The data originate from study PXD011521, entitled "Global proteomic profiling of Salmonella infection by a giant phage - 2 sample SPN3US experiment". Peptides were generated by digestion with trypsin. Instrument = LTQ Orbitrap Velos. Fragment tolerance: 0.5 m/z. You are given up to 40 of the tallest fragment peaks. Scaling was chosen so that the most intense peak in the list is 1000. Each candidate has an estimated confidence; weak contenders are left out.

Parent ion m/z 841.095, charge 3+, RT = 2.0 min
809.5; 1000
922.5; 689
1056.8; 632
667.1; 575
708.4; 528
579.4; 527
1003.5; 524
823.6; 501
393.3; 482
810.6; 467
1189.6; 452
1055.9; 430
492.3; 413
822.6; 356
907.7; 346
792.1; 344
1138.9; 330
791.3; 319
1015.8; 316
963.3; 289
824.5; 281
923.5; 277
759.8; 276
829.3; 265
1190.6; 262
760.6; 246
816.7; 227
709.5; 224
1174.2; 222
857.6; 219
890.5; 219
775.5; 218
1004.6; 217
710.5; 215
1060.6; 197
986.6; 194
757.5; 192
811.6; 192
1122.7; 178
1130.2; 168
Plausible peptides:
* WTSQ(+0.98)SALDLGEPLSLITESVFAR [85%]
Mods: deamidation on Q4; Bond coverage: 14 of 22; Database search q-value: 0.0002; Order not shown by the fragments: W1-L7, P12-L13, S14-L15
Peak labels: {"y3": 393.3, "y4": 492.3, "y5": 579.4, "y6": 708.4, "y7": 809.5, "y8": 922.5, "y10": 1122.7, "y12++": 667.1, "y14++": 759.8, "y15++": 816.7, "b7": 775.5, "b8": 890.5, "b9": 1003.5, "b10": 1060.6, "b11": 1189.6, "b17++": 907.7, "b19++": 1015.8, "b21++": 1138.9, "b22++": 1174.2, "b18-H2O++": 963.3, "y6 isotope": 709.5, "y7 isotope": 810.6, "y8 isotope": 923.5, "b9 isotope": 1004.6, "b11 isotope": 1190.6}